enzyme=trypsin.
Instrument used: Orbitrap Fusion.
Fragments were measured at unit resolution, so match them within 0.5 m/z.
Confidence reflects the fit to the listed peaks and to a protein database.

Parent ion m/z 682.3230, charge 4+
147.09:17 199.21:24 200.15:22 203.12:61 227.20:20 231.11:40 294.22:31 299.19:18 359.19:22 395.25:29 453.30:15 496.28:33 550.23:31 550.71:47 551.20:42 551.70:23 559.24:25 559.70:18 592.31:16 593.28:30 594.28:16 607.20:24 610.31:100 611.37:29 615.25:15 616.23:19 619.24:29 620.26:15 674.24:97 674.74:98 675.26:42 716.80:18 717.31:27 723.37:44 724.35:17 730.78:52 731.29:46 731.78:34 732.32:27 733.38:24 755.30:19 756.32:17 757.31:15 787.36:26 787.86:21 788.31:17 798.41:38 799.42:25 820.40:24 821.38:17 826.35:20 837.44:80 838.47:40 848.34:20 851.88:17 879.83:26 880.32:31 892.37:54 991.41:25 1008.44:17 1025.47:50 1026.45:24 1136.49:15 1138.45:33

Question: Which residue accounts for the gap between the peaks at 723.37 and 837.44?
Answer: Difference 114.07, in line with asparagine (N) (residue mass 114.04).

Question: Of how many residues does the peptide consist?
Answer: A total of 23 residues.

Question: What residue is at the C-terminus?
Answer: Lysine, written K.

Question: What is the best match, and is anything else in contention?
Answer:
* TEQYAAHMYHDLLQGMNINTTFK 0.99

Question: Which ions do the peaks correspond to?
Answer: [(610.31, "y5"), (674.74, "b11 2+"), (837.44, "y7"), (203.12, "a2"), (730.78, "b12 2+"), (1025.47, "y9"), (723.37, "y6"), (231.11, "b2"), (838.47, "y7 M+1"), (496.28, "y4"), (294.22, "y2"), (880.32, "b15 2+"), (593.28, "b5"), (611.37, "y5 M+1"), (395.25, "y3"), (787.36, "b13 2+"), (820.40, "y7-NH3"), (1026.45, "y9 M+1"), (359.19, "b3"), (1008.44, "y9-NH3"), (724.35, "y6 M+1"), (147.09, "y1"), (851.88, "b14 2+"), (592.31, "y5-H2O")]

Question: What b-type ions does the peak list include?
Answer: b2, b3, b5, b11, b12, b13, b14 and b15.

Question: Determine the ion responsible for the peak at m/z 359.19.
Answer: The peak at m/z 359.19 comes from b3, that is, the first 3 residues (TEQ), charge 1+.

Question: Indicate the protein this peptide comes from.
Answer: Glycosyl transferase, family 9 (Tery_0610, Q118M0), residues 123 to 145.